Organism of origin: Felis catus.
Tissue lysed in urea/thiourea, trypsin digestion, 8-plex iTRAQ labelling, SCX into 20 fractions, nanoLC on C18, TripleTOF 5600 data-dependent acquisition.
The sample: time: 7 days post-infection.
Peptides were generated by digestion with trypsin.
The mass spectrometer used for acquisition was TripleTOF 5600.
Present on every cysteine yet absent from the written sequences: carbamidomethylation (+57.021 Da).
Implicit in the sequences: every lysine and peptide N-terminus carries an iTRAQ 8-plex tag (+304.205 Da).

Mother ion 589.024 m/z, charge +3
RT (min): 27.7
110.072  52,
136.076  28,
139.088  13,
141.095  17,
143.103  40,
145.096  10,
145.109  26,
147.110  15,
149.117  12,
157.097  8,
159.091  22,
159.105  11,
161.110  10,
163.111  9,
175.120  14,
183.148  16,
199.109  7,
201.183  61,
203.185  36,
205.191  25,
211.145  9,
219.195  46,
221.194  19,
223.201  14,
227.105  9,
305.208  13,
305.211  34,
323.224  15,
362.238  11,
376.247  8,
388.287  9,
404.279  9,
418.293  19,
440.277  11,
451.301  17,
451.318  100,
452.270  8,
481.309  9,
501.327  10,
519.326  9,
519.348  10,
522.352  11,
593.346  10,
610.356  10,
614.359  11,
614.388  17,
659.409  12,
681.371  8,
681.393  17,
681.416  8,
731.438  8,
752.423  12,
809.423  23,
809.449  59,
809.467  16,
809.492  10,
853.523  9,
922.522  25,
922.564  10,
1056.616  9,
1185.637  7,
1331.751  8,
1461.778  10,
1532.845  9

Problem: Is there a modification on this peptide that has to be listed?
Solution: Negative.

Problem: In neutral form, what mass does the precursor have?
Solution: The value is 1764.050 Da, the product of (m/z − 1.00728) and 3.

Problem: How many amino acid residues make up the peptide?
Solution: Its length is 12 residues.

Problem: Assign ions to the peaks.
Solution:
  451.318 y1
  809.449 b6
  110.072 imm(H)
  305.211 whole tag
  922.522 b7
  681.393 b4
  752.423 b5
  659.409 y3
  362.238 b1
  610.356 b3
  481.309 a2

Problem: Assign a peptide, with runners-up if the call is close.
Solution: GFTAAGILAAHK
Assignment confidence: almost certain